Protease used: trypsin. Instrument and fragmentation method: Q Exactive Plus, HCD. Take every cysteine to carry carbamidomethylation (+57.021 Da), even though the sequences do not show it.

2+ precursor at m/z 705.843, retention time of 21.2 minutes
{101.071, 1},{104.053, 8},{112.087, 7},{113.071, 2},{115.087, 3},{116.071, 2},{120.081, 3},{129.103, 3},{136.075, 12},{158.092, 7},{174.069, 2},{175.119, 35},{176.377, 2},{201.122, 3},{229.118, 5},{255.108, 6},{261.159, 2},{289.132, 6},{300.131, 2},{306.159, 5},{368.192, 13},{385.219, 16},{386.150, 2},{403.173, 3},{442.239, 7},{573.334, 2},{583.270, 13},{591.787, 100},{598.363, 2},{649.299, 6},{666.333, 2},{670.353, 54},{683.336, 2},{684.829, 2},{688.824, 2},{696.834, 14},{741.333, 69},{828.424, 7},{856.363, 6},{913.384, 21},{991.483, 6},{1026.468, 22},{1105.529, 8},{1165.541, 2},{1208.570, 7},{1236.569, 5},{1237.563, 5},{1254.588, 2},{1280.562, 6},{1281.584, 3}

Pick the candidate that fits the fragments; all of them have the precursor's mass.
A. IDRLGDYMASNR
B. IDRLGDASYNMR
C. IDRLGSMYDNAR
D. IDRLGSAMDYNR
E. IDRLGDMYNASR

Pick B, IDRLGDASYNMR. Matched b and y ion counts: 11 for A, 16 for B, 11 for C, 9 for D and 11 for E.

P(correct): 99%
Interpreted peaks:
104.053	M immonium
112.087	R-NH3 immonium
136.075	Y immonium
158.092	y1-NH3
175.119	y1
201.122	a2
229.118	b2
289.132	y2-NH3
306.159	y2
368.192	b3-NH3
385.219	b3
403.173	y3-NH3
442.239	internal-DRLG
583.270	y4
591.787	y10(2+)
649.299	y11(2+)
670.353	b6
696.834	p-H2O(2+)
741.333	y6
828.424	b8
856.363	y7
913.384	y8
991.483	b9
1026.468	y9
1105.529	b10
1165.541	y10-NH3
1208.570	a11
1236.569	b11
1237.563	b11+i
1280.562	y11-NH3